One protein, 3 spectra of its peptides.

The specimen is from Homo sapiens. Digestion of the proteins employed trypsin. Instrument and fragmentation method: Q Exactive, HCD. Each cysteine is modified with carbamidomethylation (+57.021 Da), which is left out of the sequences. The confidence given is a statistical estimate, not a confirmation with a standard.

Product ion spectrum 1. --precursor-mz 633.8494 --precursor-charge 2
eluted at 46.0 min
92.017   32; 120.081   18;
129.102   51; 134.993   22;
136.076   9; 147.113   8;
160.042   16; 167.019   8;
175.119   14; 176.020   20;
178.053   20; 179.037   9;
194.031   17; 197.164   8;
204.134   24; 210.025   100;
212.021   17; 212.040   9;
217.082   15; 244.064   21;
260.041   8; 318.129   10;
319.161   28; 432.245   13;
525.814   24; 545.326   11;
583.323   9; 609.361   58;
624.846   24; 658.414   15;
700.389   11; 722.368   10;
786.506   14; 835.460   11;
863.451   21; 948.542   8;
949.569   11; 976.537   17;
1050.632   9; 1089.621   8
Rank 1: TDTYKLILN[+0.9840]GK (0.99)
Peak identities: 129.102 [y1-H2O]; 319.161 [y3]; 624.846 [prec-H2O^2+]; 204.134 [y2]; 525.814 [y9^2+]; 658.414 [y6]; 217.082 [b2]; 786.506 [y7]; 432.245 [y4]; 835.460 [b7]; 545.326 [y5]; 949.569 [y8]; 318.129 [b3]; 722.368 [b6]; 583.323 [y10^2+]; 136.076 [Imm-Y]; 1050.632 [y9]; 948.542 [b8]; 147.113 [y1]

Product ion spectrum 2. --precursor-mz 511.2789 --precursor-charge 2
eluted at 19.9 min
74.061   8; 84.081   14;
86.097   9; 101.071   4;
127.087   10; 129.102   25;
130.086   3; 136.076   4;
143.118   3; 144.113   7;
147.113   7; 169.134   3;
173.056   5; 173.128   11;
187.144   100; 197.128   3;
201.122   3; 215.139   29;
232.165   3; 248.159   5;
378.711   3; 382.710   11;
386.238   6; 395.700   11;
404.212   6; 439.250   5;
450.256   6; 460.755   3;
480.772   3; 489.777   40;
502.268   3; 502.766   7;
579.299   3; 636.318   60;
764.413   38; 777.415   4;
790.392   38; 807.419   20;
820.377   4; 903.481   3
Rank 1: TLK[+43.0058]GETTTK (0.90)
Peak identities: 187.144 [a2]; 636.318 [y6]; 790.392 [y7-NH3]; 215.139 [b2]; 129.102 [y1-H2O]; 807.419 [y7]; 84.081 [Imm-K-NH3]; 395.700 [y7-NH3^2+]; 86.097 [Imm-L/I]; 74.061 [a1]; 147.113 [y1]; 502.766 [prec-NH3^2+]; 404.212 [y7^2+]; 450.256 [y4]; 386.238 [b3]; 248.159 [y2]; 460.755 [y8^2+]; 903.481 [y8-NH3]; 579.299 [y5]; 130.086 [y1-NH3]; 197.128 [b2-H2O]

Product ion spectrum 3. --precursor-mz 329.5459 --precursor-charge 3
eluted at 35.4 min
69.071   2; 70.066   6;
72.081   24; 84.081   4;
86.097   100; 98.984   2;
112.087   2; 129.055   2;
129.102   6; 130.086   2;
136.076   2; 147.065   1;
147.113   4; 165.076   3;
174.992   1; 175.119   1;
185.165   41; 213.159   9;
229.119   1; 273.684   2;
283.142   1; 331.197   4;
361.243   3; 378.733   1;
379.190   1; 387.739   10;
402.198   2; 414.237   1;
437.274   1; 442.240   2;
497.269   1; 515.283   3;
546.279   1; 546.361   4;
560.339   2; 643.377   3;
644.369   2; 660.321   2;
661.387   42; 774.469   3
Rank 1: LVIN[+0.9840]GKTLK (0.99)
Peak identities: 86.097 [Imm-L/I]; 661.387 [y6]; 185.165 [a2]; 72.081 [Imm-V]; 387.739 [y7^2+]; 213.159 [b2]; 129.102 [y1-H2O]; 331.197 [y6^2+]; 84.081 [Imm-K-NH3]; 546.361 [y5]; 147.113 [y1]; 774.469 [y7]; 643.377 [y6-H2O]; 361.243 [y3]; 273.684 [y5^2+]; 130.086 [y1-NH3]; 402.198 [internal N[+0.9840]GKT]; 378.733 [y7-H2O^2+]; 437.274 [y8^2+]; 229.119 [internal IN[+0.9840]]; 414.237 [internal IN[+0.9840]GK]

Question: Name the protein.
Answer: Immunoglobulin G-binding protein G (spg, P06654, Streptococcus sp.).

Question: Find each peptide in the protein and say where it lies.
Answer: TDTYKLILNGK (226-236), LVINGKTLK (301-309), TLKGETTTK (307-315).

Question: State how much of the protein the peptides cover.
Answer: Out of 448 residues, 26; that is 6%.